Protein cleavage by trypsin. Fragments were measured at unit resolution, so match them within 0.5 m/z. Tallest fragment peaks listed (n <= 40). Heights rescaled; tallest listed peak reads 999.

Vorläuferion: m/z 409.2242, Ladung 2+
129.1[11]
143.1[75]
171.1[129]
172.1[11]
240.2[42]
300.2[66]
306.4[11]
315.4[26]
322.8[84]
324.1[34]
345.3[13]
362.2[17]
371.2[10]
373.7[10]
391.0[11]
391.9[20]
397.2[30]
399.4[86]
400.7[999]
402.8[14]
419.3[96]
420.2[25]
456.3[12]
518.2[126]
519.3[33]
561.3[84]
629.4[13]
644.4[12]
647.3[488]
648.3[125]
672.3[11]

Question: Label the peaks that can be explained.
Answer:
y5 419.3
y6 518.2
y7 647.3
y7^2 324.1
b2 171.1
b3 300.2
b4 399.4
b5 456.3
y7-H2O^2 315.4
a2 143.1
y5+i 420.2
y6+i 519.3
y7+i 648.3

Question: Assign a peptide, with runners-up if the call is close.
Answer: AVEVGGTGK
Estimated confidence: 0.99
Competing matches: n/a

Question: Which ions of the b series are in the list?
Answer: b2, b3, b4 and b5.

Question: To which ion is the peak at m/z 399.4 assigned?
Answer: The ion observed at m/z 399.4 is b4. It represents the first 4 residues (AVEV), charge 1+.

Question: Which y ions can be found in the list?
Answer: y5, y6 and y7.

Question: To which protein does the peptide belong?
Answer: long-chain-fatty-acid--CoA ligase (A0A8W8IL50), residues 22 to 30 (not unique: other genes encoding it, 2).